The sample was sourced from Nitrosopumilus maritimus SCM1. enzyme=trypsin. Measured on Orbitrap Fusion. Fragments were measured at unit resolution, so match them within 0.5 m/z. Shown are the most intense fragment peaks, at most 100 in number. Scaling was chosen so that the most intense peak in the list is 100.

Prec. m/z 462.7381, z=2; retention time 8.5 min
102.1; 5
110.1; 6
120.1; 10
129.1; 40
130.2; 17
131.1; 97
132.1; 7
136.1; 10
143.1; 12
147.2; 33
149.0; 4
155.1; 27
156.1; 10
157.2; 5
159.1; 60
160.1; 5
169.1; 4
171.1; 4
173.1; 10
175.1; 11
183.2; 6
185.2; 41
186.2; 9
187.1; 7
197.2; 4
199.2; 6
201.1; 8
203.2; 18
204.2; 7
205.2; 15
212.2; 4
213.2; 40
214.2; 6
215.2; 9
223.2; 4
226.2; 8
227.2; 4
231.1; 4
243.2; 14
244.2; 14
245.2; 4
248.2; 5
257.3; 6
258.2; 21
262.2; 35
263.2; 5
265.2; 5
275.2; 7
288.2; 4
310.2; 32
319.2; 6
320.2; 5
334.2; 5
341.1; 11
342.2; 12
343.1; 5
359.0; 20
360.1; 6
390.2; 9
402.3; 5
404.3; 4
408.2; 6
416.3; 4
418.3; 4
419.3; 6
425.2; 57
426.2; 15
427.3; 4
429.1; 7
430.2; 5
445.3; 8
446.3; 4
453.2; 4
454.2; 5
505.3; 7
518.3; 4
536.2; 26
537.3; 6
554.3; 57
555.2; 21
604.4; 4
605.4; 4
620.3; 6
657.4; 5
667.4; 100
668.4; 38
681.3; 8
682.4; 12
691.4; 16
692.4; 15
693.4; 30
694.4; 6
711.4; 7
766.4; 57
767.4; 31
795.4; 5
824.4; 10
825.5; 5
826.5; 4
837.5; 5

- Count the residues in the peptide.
  It has 8 residues.

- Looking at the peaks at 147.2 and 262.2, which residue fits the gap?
  The gap equals 115.0 and corresponds to aspartate (D), which has a residue mass of 115.0.

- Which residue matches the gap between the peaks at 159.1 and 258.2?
  The gap comes to 99.1. The residue that fits is valine (V), residue mass 99.1.

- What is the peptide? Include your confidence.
  SAVIEYDK (0.99)

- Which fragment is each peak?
  667.4 [y5], 131.1 [a2], 159.1 [b2], 554.3 [y4], 425.2 [y3], 766.4 [y6], 129.1 [y1-H2O], 668.4 [y5 iso1], 262.2 [y2], 147.2 [y1], 767.4 [y6 iso1], 536.2 [y4-H2O], 555.2 [y4 iso1], 258.2 [b3], 426.2 [y3 iso1], 244.2 [y2-H2O], 136.1 [imm(Y)], 408.2 [y3-NH3], 837.5 [y7]